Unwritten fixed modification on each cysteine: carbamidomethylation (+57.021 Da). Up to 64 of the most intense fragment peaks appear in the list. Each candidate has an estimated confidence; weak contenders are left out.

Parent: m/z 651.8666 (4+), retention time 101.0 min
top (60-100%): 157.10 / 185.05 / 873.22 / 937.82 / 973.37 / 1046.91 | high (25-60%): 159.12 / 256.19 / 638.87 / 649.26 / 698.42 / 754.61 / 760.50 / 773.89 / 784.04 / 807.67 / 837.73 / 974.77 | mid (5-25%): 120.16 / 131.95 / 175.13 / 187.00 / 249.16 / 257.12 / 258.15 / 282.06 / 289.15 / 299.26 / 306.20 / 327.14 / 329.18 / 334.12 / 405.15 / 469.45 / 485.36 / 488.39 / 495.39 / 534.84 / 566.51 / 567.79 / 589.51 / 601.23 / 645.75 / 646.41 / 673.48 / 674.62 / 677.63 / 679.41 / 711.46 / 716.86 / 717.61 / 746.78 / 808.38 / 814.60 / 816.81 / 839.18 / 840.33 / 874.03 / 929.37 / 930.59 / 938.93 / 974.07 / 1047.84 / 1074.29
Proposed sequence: ALAAWFAEAQLRPLHDAAAILLSR
Conf.: 99%
Modifications: none
Formula: C120H190N34O31
Share of listed intensity explained: 65%
Stretches of unproven order: A1-L2, P13-D16, L21-S23
Peak labels:
175.13	y1
488.39	y4
601.23	y5
814.60	y8
638.87	y12(2+)
716.86	y13(2+)
773.89	y14(2+)
837.73	y15(2+)
873.22	y16(2+)
937.82	y17(2+)
973.37	y18(2+)
649.26	y18(3+)
1046.91	y19(2+)
698.42	y19(3+)
760.50	y20(3+)
784.04	y21(3+)
807.67	y22(3+)
185.05	b2
256.19	b3
327.14	b4
495.39	b5-H2O
299.26	a4
157.10	a2 or y1-H2O
120.16	imm F
159.12	imm W

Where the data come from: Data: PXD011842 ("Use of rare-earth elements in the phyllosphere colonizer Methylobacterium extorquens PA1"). The analysed material came from Methylorubrum extorquens PA1. Recorded for this sample: strain: PA1; material: bacterial cells. The proteins had been digested by trypsin. Which instrument and fragmentation? Orbitrap Fusion and HCD. Low-resolution MS/MS; allow 0.5 m/z on fragment masses.